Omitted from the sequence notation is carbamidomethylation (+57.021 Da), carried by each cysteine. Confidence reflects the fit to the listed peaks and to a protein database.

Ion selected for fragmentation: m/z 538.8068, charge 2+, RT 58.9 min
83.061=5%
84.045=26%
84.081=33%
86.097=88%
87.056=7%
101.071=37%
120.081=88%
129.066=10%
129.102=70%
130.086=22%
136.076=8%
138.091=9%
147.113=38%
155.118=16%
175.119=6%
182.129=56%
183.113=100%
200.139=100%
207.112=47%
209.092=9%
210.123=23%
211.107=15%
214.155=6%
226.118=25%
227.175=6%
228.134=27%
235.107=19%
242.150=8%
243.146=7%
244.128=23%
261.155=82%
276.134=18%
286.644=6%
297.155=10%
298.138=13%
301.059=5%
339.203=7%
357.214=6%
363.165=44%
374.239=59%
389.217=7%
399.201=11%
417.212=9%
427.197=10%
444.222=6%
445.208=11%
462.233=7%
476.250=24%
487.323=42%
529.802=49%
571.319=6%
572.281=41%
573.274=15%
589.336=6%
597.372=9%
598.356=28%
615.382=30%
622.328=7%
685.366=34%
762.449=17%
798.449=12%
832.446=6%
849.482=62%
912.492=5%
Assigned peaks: y1 +K = 147.113 | y2 +N = 261.155 | y3 +L = 374.239 | y4 +I = 487.323 | y5 +Q = 615.382 | y6 +F = 762.449 | y7 +S = 849.482 | b2 +QV = 228.134 | b4 +SF = 462.233 | y1-H2O = 129.102 | y1-NH3 = 130.086 | y2-H2O = 243.146 | y2-NH3 = 244.128 | y3-NH3 = 357.214 | y5-NH3 = 598.356 | b2-H2O = 210.123 | b2-NH3 = 211.107 | b3-H2O = 297.155 | b3-NH3 = 298.138 | b4-H2O = 444.222 | b4-NH3 = 445.208 | b5-H2O = 572.281 | b6-H2O = 685.366 | b7-H2O = 798.449 | b8-H2O = 912.492 | a1 = 101.071 | a2 = 200.139 | p-H2O^2 = 529.802 | int SF-CO = 207.112 | int QI-CO = 214.155 | int IL = 227.175 | int SF = 235.107 | int QI = 242.150 | int FQ = 276.134 | int SFQ = 363.165 | int FQI = 389.217 | int SFQI = 476.250 | imm Q-NH3 = 84.045 | imm K-NH3 = 84.081 | imm L/I = 86.097 | imm N = 87.056 | imm F = 120.081
Rank 1: QVSFQILNK
P(correct): 99%
Also possible: -
Modifications: none | Elemental formula: C49H81N13O14 | Calculated monoisotopic mass: 1075.6026 Da | Protein: Uncharacterized protein (PBR_0907, D8DVA7) | Protein positions: 133-141 | Species: Segatella baroniae

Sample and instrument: The biological source of the sample is Segatella baroniae B14. Sample details: strain: B14; material: cells; medium: M2-B. Digestion enzyme: trypsin. Instrument: Q Exactive HF; fragmentation: HCD.